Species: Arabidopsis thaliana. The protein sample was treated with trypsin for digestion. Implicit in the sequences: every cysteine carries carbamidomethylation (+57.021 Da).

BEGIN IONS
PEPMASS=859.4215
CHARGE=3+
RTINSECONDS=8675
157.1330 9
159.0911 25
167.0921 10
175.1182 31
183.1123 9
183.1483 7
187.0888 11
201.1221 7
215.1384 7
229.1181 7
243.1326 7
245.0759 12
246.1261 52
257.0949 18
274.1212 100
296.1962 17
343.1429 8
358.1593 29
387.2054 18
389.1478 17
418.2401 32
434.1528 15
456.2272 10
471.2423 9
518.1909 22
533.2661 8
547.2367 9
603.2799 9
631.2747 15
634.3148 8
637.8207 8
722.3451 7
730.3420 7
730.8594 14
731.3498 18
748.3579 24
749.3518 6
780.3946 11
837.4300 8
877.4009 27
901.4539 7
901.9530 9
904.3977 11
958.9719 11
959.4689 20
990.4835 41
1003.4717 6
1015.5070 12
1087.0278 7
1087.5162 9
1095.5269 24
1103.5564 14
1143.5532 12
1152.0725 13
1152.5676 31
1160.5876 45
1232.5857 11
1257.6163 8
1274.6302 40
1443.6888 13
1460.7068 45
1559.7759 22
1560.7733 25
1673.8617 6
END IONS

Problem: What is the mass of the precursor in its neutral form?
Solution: Neutral mass = 3 × (m/z − 1.00728) = 2575.243 Da.

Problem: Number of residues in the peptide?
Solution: The peptide has 21 residues.

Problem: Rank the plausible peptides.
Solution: ICLCLDEIVWNGLLENTDKDR (secure)

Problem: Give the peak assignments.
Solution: 175.1182 -> y1, 418.2401 -> y3, 533.2661 -> y4, 634.3148 -> y5, 748.3579 -> y6, 877.4009 -> y7, 990.4835 -> y8, 1103.5564 -> y9, 1160.5876 -> y10, 1274.6302 -> y11, 637.8207 -> y11++, 1460.7068 -> y12, 730.8594 -> y12++, 1559.7759 -> y13, 780.3946 -> y13++, 901.4539 -> y15++, 958.9719 -> y16++, 1015.5070 -> y17++, 1095.5269 -> y18++, 1152.0725 -> y19++, 274.1212 -> b2, 387.2054 -> b3, 547.2367 -> b4, 904.3977 -> b7, 730.3420 -> y6-H2O, 1143.5532 -> y10-NH3, 1257.6163 -> y11-NH3, 1443.6888 -> y12-NH3, 722.3451 -> y12-NH3++, 246.1261 -> a2, 201.1221 -> LD-CO internal, 215.1384 -> EI-CO internal, 229.1181 -> LD internal, 243.1326 -> EI internal, 245.0759 -> DE internal, 358.1593 -> LDE internal, 389.1478 -> CLD internal, 434.1528 -> CLC internal, 471.2423 -> LDEI internal, 518.1909 -> CLDE internal, 159.0911 -> immonium W, 901.9530 -> y15++ 13C, 959.4689 -> y16++ 13C, 1152.5676 -> y19++ 13C, 1560.7733 -> y13 13C